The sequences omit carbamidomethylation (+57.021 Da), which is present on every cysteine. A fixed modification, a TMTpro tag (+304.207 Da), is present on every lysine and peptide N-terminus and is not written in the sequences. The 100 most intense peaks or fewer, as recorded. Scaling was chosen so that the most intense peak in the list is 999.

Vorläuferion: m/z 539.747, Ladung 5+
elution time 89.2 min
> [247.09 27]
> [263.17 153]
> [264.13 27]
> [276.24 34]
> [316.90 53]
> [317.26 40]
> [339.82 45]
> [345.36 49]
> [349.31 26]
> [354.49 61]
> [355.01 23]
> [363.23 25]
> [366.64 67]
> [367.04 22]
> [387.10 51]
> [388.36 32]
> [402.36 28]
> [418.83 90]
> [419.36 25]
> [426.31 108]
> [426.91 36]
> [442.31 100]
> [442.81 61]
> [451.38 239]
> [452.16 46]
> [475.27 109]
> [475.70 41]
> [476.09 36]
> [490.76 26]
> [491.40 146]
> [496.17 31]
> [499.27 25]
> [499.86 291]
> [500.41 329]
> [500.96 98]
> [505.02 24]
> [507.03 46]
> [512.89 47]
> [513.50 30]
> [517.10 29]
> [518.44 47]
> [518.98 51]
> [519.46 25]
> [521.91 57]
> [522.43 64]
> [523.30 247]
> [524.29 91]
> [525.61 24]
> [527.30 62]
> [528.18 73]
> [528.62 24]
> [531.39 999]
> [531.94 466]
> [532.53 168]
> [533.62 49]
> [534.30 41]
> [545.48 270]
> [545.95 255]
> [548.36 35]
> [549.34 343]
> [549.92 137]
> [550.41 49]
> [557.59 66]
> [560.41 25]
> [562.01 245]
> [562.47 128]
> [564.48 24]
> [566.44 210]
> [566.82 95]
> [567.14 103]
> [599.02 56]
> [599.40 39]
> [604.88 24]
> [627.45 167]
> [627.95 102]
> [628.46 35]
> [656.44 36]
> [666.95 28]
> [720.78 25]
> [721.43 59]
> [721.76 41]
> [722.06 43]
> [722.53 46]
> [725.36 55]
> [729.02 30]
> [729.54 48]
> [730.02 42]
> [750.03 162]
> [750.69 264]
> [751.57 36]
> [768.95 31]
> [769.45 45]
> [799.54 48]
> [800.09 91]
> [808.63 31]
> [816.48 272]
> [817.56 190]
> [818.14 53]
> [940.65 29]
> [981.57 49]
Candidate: KNPLPPSVGVVDKK (99%)
Monoisotopic mass: 2693.6950 Da
Matched intensity: 28%
Bonds covered: 8 of 13
Source protein: SERPINE1 mRNA-binding protein 1 (SERBP1, Q8NC51)
Residues: 79-92
Taxon: Homo sapiens
Neutral mass: 2693.699 Da
Order taken from the database: K1-N2, P3-L4, P5-V8
Ions assigned: y1 451.38 | y2++ 442.31 | y3++ 499.86 | y4++ 549.34 | y6++ 627.45 | y10+++ 545.48 | b2++ 426.31 | b4++ 531.39 | b9++ 750.03

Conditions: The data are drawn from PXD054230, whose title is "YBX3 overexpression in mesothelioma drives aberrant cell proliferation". The biological material was derived from Homo sapiens. OOPS (AGPC phase partition) interfaces and inputs solubilised in RapiGest, reduced, alkylated, trypsin digested, TMTpro labelled, high-pH reverse-phase fractionated; nano-LC C18 on Orbitrap Eclipse, DDA with TMT MS2/MS3. Protein cleavage by trypsin. Fragmentation was carried out by CID. Fragments were measured at unit resolution, so match them within 0.5 m/z.